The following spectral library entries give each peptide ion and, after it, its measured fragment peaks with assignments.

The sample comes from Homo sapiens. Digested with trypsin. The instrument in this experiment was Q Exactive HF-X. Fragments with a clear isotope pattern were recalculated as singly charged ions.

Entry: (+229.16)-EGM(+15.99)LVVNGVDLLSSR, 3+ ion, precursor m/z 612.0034
102.055 142 E immonium
110.071 282
120.081 389
136.076 309
159.092 92
169.098 49
175.119 174 y(1)
199.108 106
227.103 163
229.119 49
230.170 712 cleaved tag
236.142 69
248.181 75
271.141 55 int(VNG)
287.194 60
301.689 128
303.223 93
316.129 94
331.218 455 a(1)
343.254 68
349.183 79 y(3)
356.146 76
358.230 61
376.276 390
377.239 137
416.236 93 b(2)
445.262 56
462.267 76 y(4)
471.313 188
487.309 50
499.273 77 b(3)-64
499.308 999
505.318 197
524.307 83
525.311 177
534.347 57
544.331 47
563.270 545 b(3)
575.351 237 y(5)
584.363 72
584.399 382
602.372 428
605.381 50
630.382 74
634.375 110
641.883 62
648.360 115 a(4)
661.367 81
662.369 293
676.354 446 b(4)
690.379 202 y(6)
711.423 92 b(5)-64
775.424 160 b(5)
846.468 128 y(8)
888.465 180
960.511 216 y(9)
1059.580 141 y(10)
1163.684 490
1310.752 304
1445.820 139
1473.816 253
1574.863 184
1602.858 383
1834.165 450
Match probability: 0.99